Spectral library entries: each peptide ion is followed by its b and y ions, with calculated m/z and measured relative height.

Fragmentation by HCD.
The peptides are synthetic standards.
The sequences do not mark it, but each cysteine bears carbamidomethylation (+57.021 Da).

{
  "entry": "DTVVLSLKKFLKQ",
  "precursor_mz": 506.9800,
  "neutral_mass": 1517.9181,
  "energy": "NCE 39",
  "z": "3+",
  "peak_list": {"147.0764": [0.26, "y1"],"217.0819": [1.00, "b2"],"275.1714": [0.45, "y2"],"316.1503": [0.16, "b3"],"388.2554": [0.12, "y3"],"396.2605": [0.08, "y6++"],"415.2187": [0.05, "b4"],"452.8026": [0.16, "y7++"],"496.3186": [0.60, "y8++"],"535.3239": [0.31, "y4"],"552.8606": [0.83, "y9++"],"602.3948": [0.66, "y10++"],"651.9290": [0.17, "y11++"],"663.4188": [0.31, "y5"],"791.5138": [0.30, "y6"],"904.5978": [0.16, "y7"],"991.6299": [0.39, "y8"],"1104.7140": [0.21, "y9"]}
}

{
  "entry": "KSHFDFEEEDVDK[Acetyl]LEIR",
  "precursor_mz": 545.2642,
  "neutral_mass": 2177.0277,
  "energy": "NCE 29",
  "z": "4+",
  "peak_list": {"175.1190": [0.20, "y1"],"216.1343": [0.03, "b2"],"265.6685": [0.06, "y4++"],"288.2030": [0.49, "y2"],"308.1479": [0.01, "b5++"],"350.7213": [0.12, "y5++"],"353.1932": [0.05, "b3"],"381.6821": [0.04, "b6++"],"408.2347": [0.09, "y6++"],"417.2456": [1.00, "y3"],"446.2034": [0.14, "b7++"],"457.7689": [0.01, "y7++"],"500.2616": [0.06, "b4"],"510.7247": [0.22, "b8++"],"530.3297": [0.93, "y4"],"575.2460": [0.20, "b9++"],"615.2885": [0.08, "b5"],"632.7595": [0.95, "b10++"],"682.2937": [0.21, "b11++"],"700.4352": [0.27, "y5"],"739.8071": [0.33, "b12++"],"762.3569": [0.07, "b6"],"815.4622": [0.40, "y6"],"824.8599": [0.10, "b13++"],"881.4020": [0.01, "b14++"],"891.3995": [0.12, "b7"],"914.5306": [0.01, "y7"],"1020.4421": [0.08, "b8"],"1149.4847": [0.05, "b9"],"1264.5117": [0.13, "b10"],"1363.5801": [0.01, "b11"],"1478.6071": [0.03, "b12"]}
}

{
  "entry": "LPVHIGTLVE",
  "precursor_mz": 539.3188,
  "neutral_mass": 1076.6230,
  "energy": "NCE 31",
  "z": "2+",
  "peak_list": {"148.0604": [0.84, "y1"],"211.1441": [0.07, "b2"],"247.1288": [0.56, "y2"],"447.2714": [0.34, "b4"],"482.7767": [0.12, "y9++"],"560.3555": [0.20, "b5"],"718.4246": [0.73, "b7"],"831.5087": [1.00, "b8"],"930.5771": [0.24, "b9"],"964.5462": [0.10, "y9"]}
}

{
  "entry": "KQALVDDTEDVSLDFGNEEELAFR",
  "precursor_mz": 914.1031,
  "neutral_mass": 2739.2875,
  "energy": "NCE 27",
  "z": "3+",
  "peak_list": {"175.1190": [0.16, "y1"],"257.1608": [0.03, "b2"],"322.1874": [0.31, "y2"],"328.1979": [0.05, "b3"],"393.2245": [0.36, "y3"],"436.2296": [0.03, "b8++"],"441.2820": [0.14, "b4"],"506.3085": [0.21, "y4"],"540.3504": [0.28, "b5"],"558.2644": [0.26, "b10++"],"606.2882": [0.05, "y10++"],"607.7986": [0.07, "b11++"],"635.3511": [0.22, "y5"],"651.3146": [0.07, "b12++"],"655.3774": [0.07, "b6"],"764.3937": [0.29, "y6"],"765.3701": [0.16, "b14++"],"770.4043": [0.09, "b7"],"871.4520": [0.09, "b8"],"893.4363": [0.21, "y7"],"988.9578": [0.05, "b18++"],"1000.4946": [0.17, "b9"],"1007.4792": [0.26, "y8"],"1064.5007": [1.00, "y9"],"1115.5215": [0.50, "b10"],"1211.5691": [0.41, "y10"],"1214.5900": [0.36, "b11"],"1283.5952": [0.19, "b23++"],"1301.6219": [0.19, "b12"],"1326.5961": [0.59, "y11"],"1414.7061": [0.09, "b13"],"1439.6802": [0.16, "y12"],"1526.7122": [0.19, "y13"],"1529.7329": [0.14, "b14"],"1676.8014": [0.03, "b15"]}
}

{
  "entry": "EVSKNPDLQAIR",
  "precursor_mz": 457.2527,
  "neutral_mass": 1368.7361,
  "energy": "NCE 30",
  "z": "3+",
  "peak_list": {"175.1190": [0.27, "y1"],"229.1183": [0.10, "b2"],"288.2030": [0.14, "y2"],"359.2401": [0.78, "y3"],"406.7349": [0.37, "y7++"],"487.2987": [0.68, "y4"],"527.8038": [0.07, "y9++"],"571.3198": [0.04, "y10++"],"598.3195": [0.07, "b11++"],"600.3828": [0.39, "y5"],"655.3409": [0.03, "b6"],"715.4097": [0.28, "y6"],"812.4625": [1.00, "y7"]}
}

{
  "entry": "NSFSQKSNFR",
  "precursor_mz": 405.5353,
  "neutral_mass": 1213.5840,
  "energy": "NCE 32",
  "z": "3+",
  "peak_list": {"175.1190": [0.19, "y1"],"202.0822": [0.10, "b2"],"322.1874": [0.20, "y2"],"326.1823": [0.13, "y5++"],"349.1506": [0.04, "b3"],"390.2116": [0.05, "y6++"],"433.7276": [0.51, "y7++"],"436.2303": [0.23, "y3"],"507.2618": [0.09, "y8++"],"523.2623": [1.00, "y4"],"550.7778": [0.09, "y9++"],"651.3573": [0.68, "y5"],"692.3362": [0.01, "b6"],"779.4158": [0.12, "y6"],"866.4479": [0.17, "y7"]}
}

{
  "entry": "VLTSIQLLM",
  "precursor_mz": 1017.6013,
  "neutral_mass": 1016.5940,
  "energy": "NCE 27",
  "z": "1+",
  "peak_list": {"150.0583": [0.02, "y1"],"213.1598": [0.14, "b2"],"263.1424": [0.07, "y2"],"314.2074": [0.15, "b3"],"376.2264": [0.03, "y3"],"401.2395": [0.24, "b4"],"504.2850": [0.28, "y4"],"514.3235": [0.32, "b5"],"617.3691": [0.04, "y5"],"642.3821": [0.75, "b6"],"755.4662": [1.00, "b7"],"868.5502": [0.23, "b8"]}
}

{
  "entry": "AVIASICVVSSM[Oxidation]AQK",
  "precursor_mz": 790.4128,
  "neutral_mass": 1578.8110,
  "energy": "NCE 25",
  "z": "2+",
  "peak_list": {"147.1128": [0.11, "y1"],"171.1128": [0.17, "b2"],"275.1714": [0.04, "y2"],"284.1969": [0.36, "b3"],"346.2085": [0.06, "y3"],"355.2340": [0.23, "b4"],"442.2660": [0.18, "b5"],"493.2439": [0.06, "y4"],"513.2413": [0.07, "y9++"],"555.3501": [0.04, "b6"],"569.7834": [0.02, "y10++"],"580.2759": [0.20, "y5"],"613.2994": [0.02, "y11++"],"648.8179": [0.02, "y12++"],"667.3079": [0.44, "y6"],"705.3600": [0.14, "y13++"],"715.3807": [0.05, "b7"],"766.3763": [0.41, "y7"],"814.4492": [0.07, "b8"],"865.4448": [0.31, "y8"],"913.5176": [0.06, "b9"],"1025.4755": [1.00, "y9"],"1138.5594": [0.26, "y10"],"1225.5916": [0.53, "y11"],"1296.6287": [0.32, "y12"],"1409.7126": [0.07, "y13"]}
}

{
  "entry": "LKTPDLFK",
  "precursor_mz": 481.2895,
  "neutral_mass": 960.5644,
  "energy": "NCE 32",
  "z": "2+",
  "peak_list": {"147.1128": [0.19, "y1"],"242.1863": [0.42, "b2"],"294.1812": [0.22, "y2"],"310.1761": [0.03, "y5++"],"343.2340": [0.15, "b3"],"360.7000": [0.01, "y6++"],"407.2653": [0.24, "y3"],"424.7475": [0.16, "y7++"],"522.2922": [0.11, "y4"],"555.3137": [0.02, "b5"],"619.3450": [0.65, "y5"],"720.3926": [1.00, "y6"],"848.4876": [0.12, "y7"]}
}

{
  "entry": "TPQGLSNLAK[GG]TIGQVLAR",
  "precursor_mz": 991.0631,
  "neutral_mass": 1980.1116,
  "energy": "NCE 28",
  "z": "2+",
  "peak_list": {"175.1190": [0.18, "y1"],"246.1561": [0.22, "y2"],"359.2401": [0.27, "y3"],"384.1878": [0.21, "b4"],"497.2718": [0.29, "b5"],"584.3038": [0.26, "b6"],"643.3886": [0.74, "y6"],"698.3468": [0.22, "b7"],"742.9308": [0.29, "y13++"],"756.4727": [0.22, "y7"],"811.4308": [0.25, "b8"],"827.9836": [0.37, "y15++"],"857.5203": [1.00, "y8"],"892.0129": [0.57, "y16++"],"940.5392": [0.77, "y17++"],"1099.6582": [0.53, "y9"],"1124.6058": [0.35, "b10"],"1170.6953": [0.76, "y10"],"1283.7794": [0.22, "y11"],"1338.7375": [0.23, "b12"],"1397.8223": [0.38, "y12"],"1484.8544": [0.71, "y13"],"1654.9598": [0.23, "y15"]}
}

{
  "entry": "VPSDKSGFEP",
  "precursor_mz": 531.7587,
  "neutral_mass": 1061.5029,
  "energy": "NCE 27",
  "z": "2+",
  "peak_list": {"116.0706": [0.42, "y1"],"197.1284": [0.09, "b2"],"399.1874": [0.01, "b4"],"474.2271": [0.15, "b9++"],"482.2245": [1.00, "y9++"],"527.2824": [0.02, "b5"],"614.3144": [0.01, "b6"],"664.3301": [0.02, "y6"],"779.3570": [0.02, "y7"],"818.4043": [0.04, "b8"],"866.3890": [0.18, "y8"],"947.4469": [0.27, "b9"],"963.4418": [0.10, "y9"]}
}

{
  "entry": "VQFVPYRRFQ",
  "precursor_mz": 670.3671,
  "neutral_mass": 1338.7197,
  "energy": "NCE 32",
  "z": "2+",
  "peak_list": {"147.0764": [0.17, "y1"],"228.1343": [0.60, "b2"],"375.2027": [0.56, "b3"],"433.7352": [0.05, "y6++"],"450.2459": [0.07, "y3"],"474.2711": [0.07, "b4"],"523.7983": [0.20, "b8++"],"556.8036": [0.06, "y8++"],"597.3326": [0.09, "b9++"],"606.3470": [1.00, "y4"],"620.8329": [0.11, "y9++"],"866.4631": [0.14, "y6"]}
}

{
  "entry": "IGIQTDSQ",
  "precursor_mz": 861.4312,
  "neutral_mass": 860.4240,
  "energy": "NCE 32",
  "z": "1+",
  "peak_list": {"147.0764": [0.95, "y1"],"171.1128": [0.68, "b2"],"234.1084": [1.00, "y2"],"284.1969": [0.73, "b3"],"412.2554": [0.93, "b4"],"450.1831": [0.46, "y4"],"513.3031": [0.27, "b5"],"578.2416": [0.45, "y5"],"628.3301": [0.70, "b6"]}
}

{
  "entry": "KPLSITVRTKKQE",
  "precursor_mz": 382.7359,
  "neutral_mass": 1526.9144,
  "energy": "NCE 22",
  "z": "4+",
  "peak_list": {"148.0604": [0.03, "y1"],"226.1550": [0.04, "b2"],"276.1190": [0.01, "y2"],"330.5294": [0.11, "y8+++"],"339.2391": [0.05, "b3"],"368.2242": [0.04, "y9+++"],"395.2325": [0.02, "y6++"],"426.2711": [0.31, "b4"],"434.9295": [0.02, "y11+++"],"444.7667": [0.19, "y7++"],"467.2804": [0.42, "y12+++"],"495.2906": [1.00, "y8++"],"539.3552": [0.06, "b5"],"551.8326": [0.09, "y9++"],"595.3486": [0.13, "y10++"],"651.8906": [0.03, "y11++"]}
}